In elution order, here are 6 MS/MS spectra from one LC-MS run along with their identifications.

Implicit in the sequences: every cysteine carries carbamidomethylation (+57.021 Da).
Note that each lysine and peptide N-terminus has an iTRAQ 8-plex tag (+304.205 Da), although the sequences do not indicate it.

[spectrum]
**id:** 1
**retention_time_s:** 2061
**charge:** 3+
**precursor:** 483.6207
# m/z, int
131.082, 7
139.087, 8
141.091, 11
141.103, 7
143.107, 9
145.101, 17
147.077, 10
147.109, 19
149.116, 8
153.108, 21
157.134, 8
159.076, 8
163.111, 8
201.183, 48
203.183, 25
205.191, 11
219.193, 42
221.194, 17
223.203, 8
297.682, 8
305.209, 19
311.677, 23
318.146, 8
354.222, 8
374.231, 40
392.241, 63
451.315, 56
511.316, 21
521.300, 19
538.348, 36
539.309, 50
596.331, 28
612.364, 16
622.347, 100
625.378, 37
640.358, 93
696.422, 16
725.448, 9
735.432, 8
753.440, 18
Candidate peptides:
* SFTLASSK | 99%
Backbone bonds with an ion: 7 of 7
Peak assignments: y1 at 451.315 | y2 at 538.348 | y3 at 625.378 | b1 at 392.241 | b2 at 539.309 | b3 at 640.358 | b4 at 753.440 | b2-H2O at 521.300 | b3-H2O at 622.347 | b4-H2O at 735.432 | a2 at 511.316 | a3 at 612.364 | a4 at 725.448 | internal AS-CO at 131.082 | internal AS at 159.076 | whole tag at 305.209

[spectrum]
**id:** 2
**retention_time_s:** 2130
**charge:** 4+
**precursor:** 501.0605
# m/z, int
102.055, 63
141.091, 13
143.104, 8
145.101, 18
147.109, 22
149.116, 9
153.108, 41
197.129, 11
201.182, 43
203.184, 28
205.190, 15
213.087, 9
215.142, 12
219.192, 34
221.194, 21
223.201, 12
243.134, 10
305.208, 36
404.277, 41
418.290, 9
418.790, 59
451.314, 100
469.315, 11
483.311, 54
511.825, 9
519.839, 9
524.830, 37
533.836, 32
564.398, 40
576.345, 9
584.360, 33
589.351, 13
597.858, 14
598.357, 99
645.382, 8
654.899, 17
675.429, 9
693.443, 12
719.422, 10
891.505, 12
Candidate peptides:
* VKETELELK | 99%
Backbone bonds with an ion: 8 of 8
Peak assignments: y1 at 451.314 | y2 at 564.398 | y3 at 693.443 | b1 at 404.277 | b2^2 at 418.790 | b3^2 at 483.311 | b4^2 at 533.836 | b5^2 at 598.357 | b6^2 at 654.899 | b7^2 at 719.422 | y3-H2O at 675.429 | b4-H2O^2 at 524.830 | b5-H2O^2 at 589.351 | internal EL at 243.134 | Imm-E at 102.055 | whole tag at 305.208

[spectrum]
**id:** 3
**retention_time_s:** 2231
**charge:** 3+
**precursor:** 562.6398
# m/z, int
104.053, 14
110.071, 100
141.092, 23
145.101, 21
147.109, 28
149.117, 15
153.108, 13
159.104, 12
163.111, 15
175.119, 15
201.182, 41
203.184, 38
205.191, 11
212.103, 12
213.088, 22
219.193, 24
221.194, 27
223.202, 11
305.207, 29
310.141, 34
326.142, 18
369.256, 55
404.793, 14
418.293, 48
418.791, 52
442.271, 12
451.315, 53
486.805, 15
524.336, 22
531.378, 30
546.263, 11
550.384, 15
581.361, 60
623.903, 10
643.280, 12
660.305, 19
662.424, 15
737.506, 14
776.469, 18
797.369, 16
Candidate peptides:
* ILMNLHNNEAGR | 99%
Backbone bonds with an ion: 8 of 11
Peak assignments: y1 at 175.119 | y5 at 546.263 | y6 at 660.305 | y7 at 797.369 | b1 at 418.293 | b2 at 531.378 | b3 at 662.424 | b4 at 776.469 | y6-NH3 at 643.280 | Imm-M at 104.053 | Imm-H at 110.071

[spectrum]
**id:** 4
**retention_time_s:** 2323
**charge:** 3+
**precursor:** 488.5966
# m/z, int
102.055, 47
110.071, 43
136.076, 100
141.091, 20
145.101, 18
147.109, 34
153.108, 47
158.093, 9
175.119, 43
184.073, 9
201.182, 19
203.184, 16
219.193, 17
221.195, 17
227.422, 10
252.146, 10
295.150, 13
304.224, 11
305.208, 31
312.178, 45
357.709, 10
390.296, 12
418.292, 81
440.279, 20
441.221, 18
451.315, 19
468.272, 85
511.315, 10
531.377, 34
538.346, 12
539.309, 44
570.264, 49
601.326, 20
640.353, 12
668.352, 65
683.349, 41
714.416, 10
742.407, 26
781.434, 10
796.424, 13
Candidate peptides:
* YAELLEEHR | 99%
Backbone bonds with an ion: 8 of 8 | Protein: Taxilin alpha (TXLNA, A0A452G8A3)
Peak assignments: y1 at 175.119 | y2 at 312.178 | y3 at 441.221 | y4 at 570.264 | y5 at 683.349 | y6 at 796.424 | b1 at 468.272 | b2 at 539.309 | b3 at 668.352 | b4 at 781.434 | y1-NH3 at 158.093 | y2-NH3 at 295.150 | a1 at 440.279 | a2 at 511.315 | a3 at 640.353 | Imm-E at 102.055 | Imm-H at 110.071 | Imm-Y at 136.076

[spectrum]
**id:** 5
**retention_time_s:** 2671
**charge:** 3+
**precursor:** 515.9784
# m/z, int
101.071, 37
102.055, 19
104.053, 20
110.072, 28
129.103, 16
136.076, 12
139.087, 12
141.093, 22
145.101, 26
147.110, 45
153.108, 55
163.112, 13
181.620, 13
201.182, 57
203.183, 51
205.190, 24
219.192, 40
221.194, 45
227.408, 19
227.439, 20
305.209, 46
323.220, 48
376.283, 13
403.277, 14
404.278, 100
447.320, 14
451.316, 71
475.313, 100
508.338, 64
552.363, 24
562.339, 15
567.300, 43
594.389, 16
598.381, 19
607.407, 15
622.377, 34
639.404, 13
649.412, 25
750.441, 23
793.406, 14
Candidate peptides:
* VAFQFPTK | 99%
Backbone bonds with an ion: 7 of 7
Peak assignments: y1 at 451.316 | y2 at 552.363 | y3 at 649.412 | b1 at 404.278 | b2 at 475.313 | b3 at 622.377 | b4 at 750.441 | a1 at 376.283 | a2 at 447.320 | a3 at 594.389 | Imm-Q at 101.071 | whole tag at 305.209

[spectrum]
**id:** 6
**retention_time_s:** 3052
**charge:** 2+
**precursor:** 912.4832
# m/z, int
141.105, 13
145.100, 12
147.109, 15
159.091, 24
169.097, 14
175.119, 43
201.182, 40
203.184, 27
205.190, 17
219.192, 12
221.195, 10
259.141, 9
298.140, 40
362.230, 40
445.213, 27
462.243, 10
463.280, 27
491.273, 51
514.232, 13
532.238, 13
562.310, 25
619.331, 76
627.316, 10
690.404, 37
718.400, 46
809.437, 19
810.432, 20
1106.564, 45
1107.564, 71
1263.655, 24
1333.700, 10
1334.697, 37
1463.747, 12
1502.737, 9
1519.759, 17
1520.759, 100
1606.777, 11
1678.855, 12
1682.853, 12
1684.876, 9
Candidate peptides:
* GEAGVPAEFSIWTR | 99%
Backbone bonds with an ion: 8 of 13 | Protein: Filamin B (FLNB, A0A452ETD8)
Peak assignments: y1 at 175.119 | y3 at 462.243 | y6 at 809.437 | y9 at 1106.564 | y12 at 1333.700 | b1 at 362.230 | b2 at 491.273 | b3 at 562.310 | b4 at 619.331 | b5 at 718.400 | y2-NH3 at 259.141 | y3-NH3 at 445.213 | a2 at 463.280 | a5 at 690.404 | internal PA at 169.097 | internal PAE at 298.140 | internal PAEFS at 532.238 | Imm-W at 159.091

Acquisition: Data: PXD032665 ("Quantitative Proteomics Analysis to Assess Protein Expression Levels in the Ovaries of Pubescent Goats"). The material is from Capra hircus. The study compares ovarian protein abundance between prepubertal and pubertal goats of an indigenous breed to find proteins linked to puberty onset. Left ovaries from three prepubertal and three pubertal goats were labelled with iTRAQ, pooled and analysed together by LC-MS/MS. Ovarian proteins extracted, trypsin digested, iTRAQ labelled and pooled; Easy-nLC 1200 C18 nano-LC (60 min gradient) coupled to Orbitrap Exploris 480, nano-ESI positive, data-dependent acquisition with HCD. Recorded for this sample: strain: Anhui white goat; material: ovary; itraq mix: prepubertal and pubertal ovaries. The protease used was trypsin.